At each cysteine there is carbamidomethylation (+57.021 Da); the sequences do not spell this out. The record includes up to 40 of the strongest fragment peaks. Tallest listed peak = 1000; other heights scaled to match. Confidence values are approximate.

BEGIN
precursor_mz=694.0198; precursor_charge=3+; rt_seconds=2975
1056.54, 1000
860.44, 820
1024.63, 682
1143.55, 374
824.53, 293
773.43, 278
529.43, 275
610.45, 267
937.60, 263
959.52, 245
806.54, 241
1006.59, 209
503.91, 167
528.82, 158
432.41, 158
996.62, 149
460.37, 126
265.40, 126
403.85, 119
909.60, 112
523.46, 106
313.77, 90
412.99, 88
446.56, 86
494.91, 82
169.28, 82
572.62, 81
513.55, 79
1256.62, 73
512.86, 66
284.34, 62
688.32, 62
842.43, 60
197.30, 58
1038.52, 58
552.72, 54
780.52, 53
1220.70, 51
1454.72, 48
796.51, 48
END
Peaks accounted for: y5 (523.46); y6 (610.45); y7 (773.43); y8 (860.44); y9 (959.52); y10 (1056.54); y10(2+) (528.82); y11 (1143.55); y11(2+) (572.62); y12 (1256.62); y14 (1454.72); b4 (432.41); b5 (529.43); b5(2+) (265.40); b6(2+) (313.77); b8 (824.53); b8(2+) (412.99); b9 (937.60); b10 (1024.63); b10(2+) (512.86); b12 (1220.70); y8-18 (842.43); y10-18 (1038.52); b8-18 (806.54); b8-18(2+) (403.85); b9-18(2+) (460.37); b10-18 (1006.59); b10-18(2+) (503.91); a8 (796.51); a9 (909.60); a10 (996.62); precursor-18(3+) (688.32)
Likeliest peptide: RAFGPPPTLSPVSYSSSSSR
Chance of being right: 99%
Alternatives: none
PTMs: none; Formula: C91H142N26O30; Calculated mass: 2079.0385 Da; Mass error: -0.5 ppm; Backbone bonds with an ion: 11 of 19; Protein: Peripherin isoform X1 (PRPH, A0ABM5FNU1); Position in protein: 11-30; Organism: Pogona vitticeps

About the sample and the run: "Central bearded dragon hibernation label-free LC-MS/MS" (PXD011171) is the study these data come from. Organism: Pogona vitticeps. Tissue homogenized in RIPA buffer with protease inhibitors, trypsin digestion, nanoLC C18 60 min gradient, Orbitrap Fusion Lumos positive DDA, HCD with ion-trap MS2, label-free quantification, Mascot search. Digestion: trypsin. Source instrument: Orbitrap Fusion Lumos. Fragment m/z values are accurate only to about 0.5.